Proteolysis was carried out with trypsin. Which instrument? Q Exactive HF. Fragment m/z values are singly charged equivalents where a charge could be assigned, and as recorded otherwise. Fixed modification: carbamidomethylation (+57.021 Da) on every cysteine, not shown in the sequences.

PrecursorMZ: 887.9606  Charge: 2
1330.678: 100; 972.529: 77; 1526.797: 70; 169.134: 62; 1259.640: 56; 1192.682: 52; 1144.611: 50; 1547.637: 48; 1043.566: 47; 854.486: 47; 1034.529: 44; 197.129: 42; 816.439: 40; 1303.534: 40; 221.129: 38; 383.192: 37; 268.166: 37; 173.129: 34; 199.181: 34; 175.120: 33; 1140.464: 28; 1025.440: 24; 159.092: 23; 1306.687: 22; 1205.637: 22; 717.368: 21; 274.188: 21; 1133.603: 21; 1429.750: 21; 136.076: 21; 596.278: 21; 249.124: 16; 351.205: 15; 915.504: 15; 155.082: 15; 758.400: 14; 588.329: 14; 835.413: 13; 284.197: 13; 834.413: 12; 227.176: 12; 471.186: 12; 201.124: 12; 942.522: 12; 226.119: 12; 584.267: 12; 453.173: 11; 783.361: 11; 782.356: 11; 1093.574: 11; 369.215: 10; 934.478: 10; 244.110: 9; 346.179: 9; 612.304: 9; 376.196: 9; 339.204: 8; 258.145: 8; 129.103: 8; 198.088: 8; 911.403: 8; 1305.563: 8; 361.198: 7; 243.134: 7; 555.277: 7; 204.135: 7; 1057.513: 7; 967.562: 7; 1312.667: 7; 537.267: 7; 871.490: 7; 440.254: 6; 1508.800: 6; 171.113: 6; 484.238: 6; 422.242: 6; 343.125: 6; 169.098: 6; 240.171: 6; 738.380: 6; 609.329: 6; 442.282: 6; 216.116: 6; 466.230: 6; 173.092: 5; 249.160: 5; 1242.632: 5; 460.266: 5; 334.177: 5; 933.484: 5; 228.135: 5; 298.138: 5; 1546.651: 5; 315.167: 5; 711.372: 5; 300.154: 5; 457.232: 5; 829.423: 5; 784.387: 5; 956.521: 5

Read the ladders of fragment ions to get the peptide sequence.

The neutral mass is 1773.907 Da for the 2+ precursor at m/z 887.9606.

From the C-terminus, the y series, with water plus one proton (19.018) as its origin:
y1 175.120: +156.102 = R
y2 361.198: +186.078 = W
y3 460.266: +99.068 = V
y4 588.329: +128.063 = Q
y5 717.368: +129.039 = E
y6 816.439: +99.071 = V
y7 915.504: +99.065 = V
y8 972.529: +57.025 = G
y9 1043.566: +71.037 = A
y10 1144.611: +101.045 = T
y11 1259.640: +115.029 = D
y12 1330.678: +71.038 = A
y13 1429.750: +99.072 = V
y14 1526.797: +97.047 = P
MH+ exceeds the last y ion by 248.12, corresponding to possibly F + T

Stepping through the b ions from the N-terminus, beginning from a proton (1.007):
b2 249.124: +248.117 = possibly F + T
b3 346.179: +97.055 = P

Reading, N- to C-terminus: {248.117}PVADTAGVVEQVWR (unresolved stretches are given as masses).

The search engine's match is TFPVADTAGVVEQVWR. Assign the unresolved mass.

- TF: calculated 248.116, observed 248.117
The peptide's calculated mass is 1773.905 Da.

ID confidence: 99%
Peak annotations: 159.09 [immonium W]; 175.12 [y1]; 221.13 [a2]; 228.14 [int AGV]; 249.12 [b2]; 268.17 [int PVA]; 346.18 [b3]; 361.20 [y2]; 383.19 [int PVAD]; 460.27 [y3]; 484.24 [int PVADT]; 555.28 [int PVADTA]; 588.33 [y4]; 717.37 [y5]; 816.44 [y6]; 915.50 [y7]; 972.53 [y8]; 1043.57 [y9]; 1144.61 [y10]; 1259.64 [y11]; 1312.67 [y12-H2O]; 1330.68 [y12]; 1429.75 [y13]; 1508.80 [y14-H2O]; 1526.80 [y14]